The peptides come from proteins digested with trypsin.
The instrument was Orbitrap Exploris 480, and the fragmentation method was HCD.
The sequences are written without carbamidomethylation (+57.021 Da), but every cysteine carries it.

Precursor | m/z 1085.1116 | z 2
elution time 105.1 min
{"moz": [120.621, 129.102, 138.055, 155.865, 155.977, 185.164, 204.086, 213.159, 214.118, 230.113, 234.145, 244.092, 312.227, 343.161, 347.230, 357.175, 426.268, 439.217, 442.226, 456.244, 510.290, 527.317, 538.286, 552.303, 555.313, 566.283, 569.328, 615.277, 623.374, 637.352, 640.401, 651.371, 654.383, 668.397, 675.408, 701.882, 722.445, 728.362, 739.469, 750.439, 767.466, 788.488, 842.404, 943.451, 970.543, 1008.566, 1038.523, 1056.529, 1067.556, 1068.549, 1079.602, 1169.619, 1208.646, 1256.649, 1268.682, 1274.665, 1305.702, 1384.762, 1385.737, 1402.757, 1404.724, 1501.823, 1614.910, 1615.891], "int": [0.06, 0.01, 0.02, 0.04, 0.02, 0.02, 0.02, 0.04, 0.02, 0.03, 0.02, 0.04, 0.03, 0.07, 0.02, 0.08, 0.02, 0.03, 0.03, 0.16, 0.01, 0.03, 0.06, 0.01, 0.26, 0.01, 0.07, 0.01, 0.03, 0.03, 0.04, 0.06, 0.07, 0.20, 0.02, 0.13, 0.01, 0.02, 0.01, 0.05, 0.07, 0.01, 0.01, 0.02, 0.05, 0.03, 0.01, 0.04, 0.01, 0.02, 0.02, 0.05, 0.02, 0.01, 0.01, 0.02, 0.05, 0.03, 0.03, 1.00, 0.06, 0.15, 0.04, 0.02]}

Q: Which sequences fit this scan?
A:
* VIVNEIVPPEAGYINTIISK - confident, 99%

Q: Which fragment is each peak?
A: y(1)-H2O = 129.102; a(2) = 185.164; b(2) = 213.159; int VN = 214.118; y(2) = 234.145; int NE = 244.092; b(3) = 312.227; int VNE = 343.161; y(3) = 347.230; int NEI = 357.175; b(4) = 426.268; int IVNE = 456.244; a(5) = 527.317; b(5)-NH3 = 538.286; b(5) = 555.313; int PPEAGY = 615.277; a(6) = 640.401; b(6)-NH3 = 651.371; b(6) = 668.397; y(6) = 675.408; y(13)(2+) = 701.882; a(7) = 739.469; b(7)-NH3 = 750.439; b(7) = 767.466; y(7) = 788.488; y(9) = 1008.566; y(10) = 1079.602; y(11) = 1208.646; y(12) = 1305.702; y(13)-NH3 = 1385.737; y(13) = 1402.757; y(14) = 1501.823; y(15) = 1614.910

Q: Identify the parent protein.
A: DNA-directed RNA polymerase subunit beta' (rpoC, Q8A470, Bacteroides thetaiotaomicron), residues 585 to 604; the same sequence is also encoded elsewhere (other genes: 2).